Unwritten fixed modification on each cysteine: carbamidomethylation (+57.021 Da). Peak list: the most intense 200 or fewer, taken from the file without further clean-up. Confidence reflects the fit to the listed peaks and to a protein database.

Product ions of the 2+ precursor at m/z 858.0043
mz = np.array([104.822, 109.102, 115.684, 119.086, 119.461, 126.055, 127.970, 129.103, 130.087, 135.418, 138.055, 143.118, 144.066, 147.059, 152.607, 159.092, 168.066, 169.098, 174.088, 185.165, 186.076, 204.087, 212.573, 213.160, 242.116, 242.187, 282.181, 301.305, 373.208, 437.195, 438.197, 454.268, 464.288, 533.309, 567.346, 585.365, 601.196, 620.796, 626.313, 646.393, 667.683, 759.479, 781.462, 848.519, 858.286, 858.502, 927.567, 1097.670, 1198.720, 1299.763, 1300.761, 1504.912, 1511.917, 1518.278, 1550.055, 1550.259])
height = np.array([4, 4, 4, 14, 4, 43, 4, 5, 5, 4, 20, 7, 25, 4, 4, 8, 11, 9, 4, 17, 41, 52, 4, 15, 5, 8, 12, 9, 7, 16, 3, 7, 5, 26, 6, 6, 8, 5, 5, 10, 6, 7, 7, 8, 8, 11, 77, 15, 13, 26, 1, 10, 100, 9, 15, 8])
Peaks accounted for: y4 533.309, y5 646.393, y6 759.479, y8 927.567, y8++ 464.288, y10 1097.670, y11 1198.720, y12 1299.763, b2 213.160, b6 585.365, y1-H2O 129.103, y1-NH3 130.087, y2-H2O 242.187, b5-H2O 454.268, b6-H2O 567.346, b9-H2O 848.519, a2 185.165, HexNAc fragment 138.055, HexNAc fragment 144.066, HexNAc-2H2O 168.066, HexNAc-H2O 186.076, HexNAc 204.087, Y0 1511.917, internal-PA 169.098, internal-LPA 282.181, internal-LTTG 373.208, immonium W 159.092, y12 isotope 1300.761
Peptide: VLTTGLPALISWIK + O-linked sugar of composition HexNAc1 (+203.079 Da) (site open) (0.90)
Measured neutral mass: 1713.994 Da

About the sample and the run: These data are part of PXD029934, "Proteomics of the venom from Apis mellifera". Sample from Apis mellifera. Experimental condition: material: crude venom. Proteins were subjected to digestion with trypsin. The instrument in this experiment was Q Exactive HF-X.